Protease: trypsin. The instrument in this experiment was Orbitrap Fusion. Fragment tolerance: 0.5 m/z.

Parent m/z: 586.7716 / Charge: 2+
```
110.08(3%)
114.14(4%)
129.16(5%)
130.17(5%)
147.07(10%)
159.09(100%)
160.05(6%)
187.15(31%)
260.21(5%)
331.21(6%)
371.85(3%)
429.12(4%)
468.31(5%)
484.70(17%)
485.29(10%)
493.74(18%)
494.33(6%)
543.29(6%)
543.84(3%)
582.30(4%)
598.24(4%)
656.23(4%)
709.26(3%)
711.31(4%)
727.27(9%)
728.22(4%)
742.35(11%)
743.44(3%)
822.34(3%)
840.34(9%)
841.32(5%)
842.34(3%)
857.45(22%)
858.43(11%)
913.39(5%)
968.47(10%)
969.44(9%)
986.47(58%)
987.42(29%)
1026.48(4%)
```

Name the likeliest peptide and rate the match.
SVEDC(cam)NHALK (confidence 99%)

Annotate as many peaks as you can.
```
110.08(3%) H immonium
114.14(4%) ?
129.16(5%) y_1-H2O
130.17(5%) ?
147.07(10%) y_1
159.09(100%) a_2
160.05(6%) ?
187.15(31%) b_2
260.21(5%) y_2
331.21(6%) y_3
371.85(3%) y_6^2
429.12(4%) y_7^2
468.31(5%) y_4
484.70(17%) y_8-H2O^2
485.29(10%) ?
493.74(18%) y_8^2
494.33(6%) ?
543.29(6%) y_9^2
543.84(3%) ?
582.30(4%) y_5
598.24(4%) ?
656.23(4%) ?
709.26(3%) ?
711.31(4%) ?
727.27(9%) ?
728.22(4%) ?
742.35(11%) y_6
743.44(3%) y_6 13C
822.34(3%) ?
840.34(9%) y_7-NH3
841.32(5%) y_7-NH3 13C
842.34(3%) b_7
857.45(22%) y_7
858.43(11%) y_7 13C
913.39(5%) b_8
968.47(10%) y_8-H2O
969.44(9%) ?
986.47(58%) y_8
987.42(29%) y_8 13C
1026.48(4%) b_9
```

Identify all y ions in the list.
y1, y2, y3, y4, y5, y6, y7, y8 and y9.

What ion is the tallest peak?
m/z 159.09 represents a_2, namely the first 2 residues (SV), charge 1+, minus CO.

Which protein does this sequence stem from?
Inactive TPR repeat-containing thioredoxin TTL3 (TTL3, Q9SIN1), residues 511 to 520.

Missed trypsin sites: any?
None were missed.